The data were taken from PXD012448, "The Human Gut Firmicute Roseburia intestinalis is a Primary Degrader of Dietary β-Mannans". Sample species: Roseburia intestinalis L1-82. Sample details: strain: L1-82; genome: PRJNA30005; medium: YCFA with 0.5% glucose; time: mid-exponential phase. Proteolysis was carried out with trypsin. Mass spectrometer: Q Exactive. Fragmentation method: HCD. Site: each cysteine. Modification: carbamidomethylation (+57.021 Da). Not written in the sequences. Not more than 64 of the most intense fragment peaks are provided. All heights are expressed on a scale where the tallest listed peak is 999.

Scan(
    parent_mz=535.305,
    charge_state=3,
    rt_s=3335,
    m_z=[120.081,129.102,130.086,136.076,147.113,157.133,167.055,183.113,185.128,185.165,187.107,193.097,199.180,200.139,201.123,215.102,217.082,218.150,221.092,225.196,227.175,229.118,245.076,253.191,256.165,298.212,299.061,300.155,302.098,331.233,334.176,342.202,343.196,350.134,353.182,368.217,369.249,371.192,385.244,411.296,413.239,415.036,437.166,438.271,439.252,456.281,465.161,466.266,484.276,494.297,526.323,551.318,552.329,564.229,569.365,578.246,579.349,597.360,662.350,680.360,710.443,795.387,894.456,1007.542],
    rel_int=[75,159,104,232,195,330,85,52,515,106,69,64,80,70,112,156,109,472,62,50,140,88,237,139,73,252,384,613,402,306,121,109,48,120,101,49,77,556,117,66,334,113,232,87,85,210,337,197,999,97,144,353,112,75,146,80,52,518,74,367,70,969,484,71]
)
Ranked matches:
1. IAIADILVDEGYIAK (0.99)
PTMs: none | Formula: C74H122N16O23 | Calculated monoisotopic mass: 1602.8869 Da | Share of listed intensity explained: 83% | Backbone bonds with an ion: 13 of 14 | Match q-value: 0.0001 | Source protein: Small ribosomal subunit protein uS8 (rpsH, C7GCZ1) | Residues: 34-48 | Organism: Roseburia intestinalis | Observed mass: 1602.893 Da
Peak identities:
- 129.10: y1-H2O
- 130.09: y1-NH3
- 136.08: imm Y
- 147.11: y1
- 157.13: a2
- 185.13: b2
- 187.11: VD-CO internal
- 193.10: GY-CO internal
- 199.18: IL-CO internal
- 200.14: y2-H2O
- 201.12: y2-NH3
- 215.10: VD internal
- 217.08: DE-CO internal
- 218.15: y2
- 221.09: GY internal
- 227.18: IL internal
- 229.12: DI internal
- 245.08: DE internal
- 256.17: AIA internal
- 298.21: b3
- 300.16: IAD internal
- 302.10: DEG internal
- 331.23: y3
- 334.18: GYI internal
- 342.20: DIL internal
- 350.13: EGY internal
- 369.25: b4
- 371.19: AIAD internal
- 413.24: IADI internal
- 456.28: a5
- 465.16: DEGY internal
- 466.27: b5-H2O
- 484.28: b5
- 494.30: y4
- 551.32: y5
- 569.37: a6
- 579.35: b6-H2O
- 597.36: b6
- 662.35: y6-H2O
- 680.36: y6
- 710.44: b7
- 795.39: y7
- 894.46: y8
- 1007.54: y9